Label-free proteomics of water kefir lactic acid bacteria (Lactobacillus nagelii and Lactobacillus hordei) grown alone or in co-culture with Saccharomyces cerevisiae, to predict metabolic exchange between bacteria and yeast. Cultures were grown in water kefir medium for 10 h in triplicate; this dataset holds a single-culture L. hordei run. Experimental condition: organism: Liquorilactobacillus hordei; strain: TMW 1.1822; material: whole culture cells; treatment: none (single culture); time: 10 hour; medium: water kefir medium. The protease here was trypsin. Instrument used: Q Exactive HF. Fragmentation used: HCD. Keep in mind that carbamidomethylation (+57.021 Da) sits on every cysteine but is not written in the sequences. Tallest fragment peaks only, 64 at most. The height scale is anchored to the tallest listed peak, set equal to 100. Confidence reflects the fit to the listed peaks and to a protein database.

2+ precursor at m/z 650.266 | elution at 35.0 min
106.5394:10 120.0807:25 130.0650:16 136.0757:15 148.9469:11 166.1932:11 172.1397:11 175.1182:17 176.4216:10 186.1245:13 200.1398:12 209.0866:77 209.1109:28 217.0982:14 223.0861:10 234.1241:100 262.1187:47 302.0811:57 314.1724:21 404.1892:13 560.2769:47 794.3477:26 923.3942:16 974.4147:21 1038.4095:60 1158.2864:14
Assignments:
* 175.1182 = y1+
* 404.1892 = y3+
* 560.2769 = y5+
* 794.3477 = y7+
* 923.3942 = y8+
* 1038.4095 = y9+
* 262.1187 = b2+
* 974.4147 = y9-CH4SO+
* 234.1241 = a2+
* 120.0807 = imm F
Likeliest peptide: NFDESM(ox)GVNDR (confident)
Modifications: oxidation on M6 | Chemical formula: C51H78N16O22S | Matched intensity: 53% | Protein's organism: Liquorilactobacillus hordei | Observed mass: 1298.517 Da | Order not shown by the fragments: N1-F2, S5-M6, G7-V8, N9-D10